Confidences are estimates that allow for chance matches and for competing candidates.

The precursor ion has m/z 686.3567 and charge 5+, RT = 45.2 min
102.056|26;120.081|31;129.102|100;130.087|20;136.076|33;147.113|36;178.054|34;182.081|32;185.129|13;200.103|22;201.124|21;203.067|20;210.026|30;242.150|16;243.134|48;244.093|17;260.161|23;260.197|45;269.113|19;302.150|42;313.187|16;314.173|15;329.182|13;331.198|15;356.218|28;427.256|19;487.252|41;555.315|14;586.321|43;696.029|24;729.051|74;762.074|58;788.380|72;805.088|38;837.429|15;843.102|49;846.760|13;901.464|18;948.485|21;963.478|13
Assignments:
102.056 → immonium E
120.081 → immonium F
129.102 → y1-H2O
130.087 → y1-NH3
147.113 → y1
203.067 → int SD
243.134 → int LE
244.093 → int NE
260.197 → y2
329.182 → b3
487.252 → b5
586.321 → b6
696.029 → y17^3
729.051 → y18^3
762.074 → y19^3
788.380 → b8
805.088 → y20^3
843.102 → y21^3
901.464 → b9
First choice: KEATGVSDLNEVVIRFENQGSTREHLEELK
Assignment confidence: highly likely
Precursor mass error: +2.7 ppm
Matched intensity: 63%
Bond coverage: 11 of 29
Stretches of unproven order: K1-A3, T4-G5, S7-D8, I14-E28

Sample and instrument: Species of origin: Macrostomum lignano. Recorded for this sample: strain: DV1; material: tail tissue; extract: deglycosylated. Digestion enzyme: Lys-N. Instrument = Q Exactive; fragmentation = HCD.